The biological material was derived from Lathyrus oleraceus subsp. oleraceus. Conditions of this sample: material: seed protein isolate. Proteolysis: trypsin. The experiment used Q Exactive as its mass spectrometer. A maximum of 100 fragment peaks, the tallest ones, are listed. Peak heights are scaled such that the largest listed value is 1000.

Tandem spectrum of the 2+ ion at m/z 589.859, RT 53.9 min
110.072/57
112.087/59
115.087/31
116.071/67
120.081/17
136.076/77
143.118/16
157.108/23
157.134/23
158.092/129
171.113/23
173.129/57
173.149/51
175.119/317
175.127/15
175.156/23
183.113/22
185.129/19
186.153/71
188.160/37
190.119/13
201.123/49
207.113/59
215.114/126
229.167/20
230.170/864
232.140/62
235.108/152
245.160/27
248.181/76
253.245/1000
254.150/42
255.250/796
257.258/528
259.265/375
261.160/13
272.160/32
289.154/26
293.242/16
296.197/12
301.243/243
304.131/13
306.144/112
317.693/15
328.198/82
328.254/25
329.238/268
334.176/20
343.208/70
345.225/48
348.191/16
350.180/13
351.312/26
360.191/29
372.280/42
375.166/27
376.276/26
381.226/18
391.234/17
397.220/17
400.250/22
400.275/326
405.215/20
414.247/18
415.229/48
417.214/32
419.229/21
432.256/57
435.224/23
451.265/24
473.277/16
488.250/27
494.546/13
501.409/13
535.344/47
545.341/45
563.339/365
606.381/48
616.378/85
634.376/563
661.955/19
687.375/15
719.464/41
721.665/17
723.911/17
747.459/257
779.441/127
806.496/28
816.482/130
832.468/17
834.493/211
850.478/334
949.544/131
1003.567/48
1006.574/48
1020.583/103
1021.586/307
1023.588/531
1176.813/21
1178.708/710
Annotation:
112.087 → imm(R-NH3)
136.076 → imm(Y)
157.108 → y1-H2O
158.092 → y1-NH3
175.119 → y1
215.114 → y2-NH3
230.170 → tag ion
232.140 → y2
254.150 → int. ALS-H2O
272.160 → int. ALS
301.243 → a1
306.144 → int. AYA
328.198 → y3-NH3
329.238 → b1
345.225 → y3
348.191 → int. YAL
372.280 → a2
400.275 → b2
414.247 → y4-H2O
415.229 → y4-NH3
419.229 → int. AYAL
432.256 → y4
435.224 → int. YALS
535.344 → a3
545.341 → y5
563.339 → b3
606.381 → a4
616.378 → y6
634.376 → b4
719.464 → a5
747.459 → b5
779.441 → y7
806.496 → a6
816.482 → b6-H2O
832.468 → y8-H2O
834.493 → b6
850.478 → y8
1178.708 → precursor
Assignment: [+229.1629]-VAYALSLGR [very high]
Chemical formula: C51[13C]4H92N13[15N]O14; Bonds covered: 8 of 8; Precursor neutral mass: 1177.703 Da; Order not shown by the fragments: none